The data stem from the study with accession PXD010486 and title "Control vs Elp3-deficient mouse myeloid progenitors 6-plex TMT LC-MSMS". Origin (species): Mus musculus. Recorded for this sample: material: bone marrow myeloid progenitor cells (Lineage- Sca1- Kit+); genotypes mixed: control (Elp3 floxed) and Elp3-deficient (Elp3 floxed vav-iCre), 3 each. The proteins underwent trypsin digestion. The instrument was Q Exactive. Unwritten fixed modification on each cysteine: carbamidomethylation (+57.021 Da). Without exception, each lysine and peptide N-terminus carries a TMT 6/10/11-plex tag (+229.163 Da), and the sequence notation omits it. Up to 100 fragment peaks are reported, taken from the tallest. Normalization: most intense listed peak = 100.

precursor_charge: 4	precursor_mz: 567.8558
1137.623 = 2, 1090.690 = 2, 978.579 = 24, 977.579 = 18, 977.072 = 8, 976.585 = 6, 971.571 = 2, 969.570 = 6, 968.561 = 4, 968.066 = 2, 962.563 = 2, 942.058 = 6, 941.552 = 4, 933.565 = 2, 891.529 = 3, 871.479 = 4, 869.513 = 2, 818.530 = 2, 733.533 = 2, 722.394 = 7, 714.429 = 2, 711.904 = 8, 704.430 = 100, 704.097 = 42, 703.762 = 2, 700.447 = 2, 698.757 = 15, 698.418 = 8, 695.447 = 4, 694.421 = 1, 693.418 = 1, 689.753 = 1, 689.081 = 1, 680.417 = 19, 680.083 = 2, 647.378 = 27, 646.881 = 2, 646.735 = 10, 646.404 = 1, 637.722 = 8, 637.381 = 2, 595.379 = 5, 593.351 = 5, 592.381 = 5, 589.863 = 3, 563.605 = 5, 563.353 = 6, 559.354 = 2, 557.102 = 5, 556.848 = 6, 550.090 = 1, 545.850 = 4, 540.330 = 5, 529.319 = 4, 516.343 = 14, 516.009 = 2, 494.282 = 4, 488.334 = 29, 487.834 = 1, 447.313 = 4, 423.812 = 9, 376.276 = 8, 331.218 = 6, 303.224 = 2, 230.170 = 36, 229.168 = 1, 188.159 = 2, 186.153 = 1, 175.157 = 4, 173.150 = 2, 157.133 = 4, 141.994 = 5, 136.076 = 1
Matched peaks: 376.276 -> y1 +K; 733.533 -> y2 +K; 423.812 -> y3(2+) +L; 488.334 -> y4(2+) +E; 1090.690 -> y5 +D; 545.850 -> y5(2+); 595.379 -> y6(2+) +V; 516.343 -> y7(3+) +K; 559.354 -> y8(3+) +E; 592.381 -> y9(3+) +V; 646.735 -> y10(3+) +Y; 331.218 -> b1 +T; 494.282 -> b2 +Y; 593.351 -> b3 +V; 722.394 -> b4 +E; 540.330 -> b5(2+) +K; 589.863 -> b6(2+) +V; 647.378 -> b7(2+) +D; 711.904 -> b8(2+) +E; 303.224 -> a1; 563.353 -> precursor-18(4+); 563.605 -> precursor-17(4+); 136.076 -> imm. Y; 230.170 -> whole tag
Best candidate: TYVEKVDELKK (prob. 99%)
PTMs: only the fixed ones
Molecular formula: C93[13C]16H182N18[15N]4O28
Calculated monoisotopic mass: 2267.3912 Da
Error: +1.3 ppm
Matched intensity: 37%
Backbone bonds with an ion: 10 of 10
Observed mass: 2267.394 Da
Stretches of unproven order: none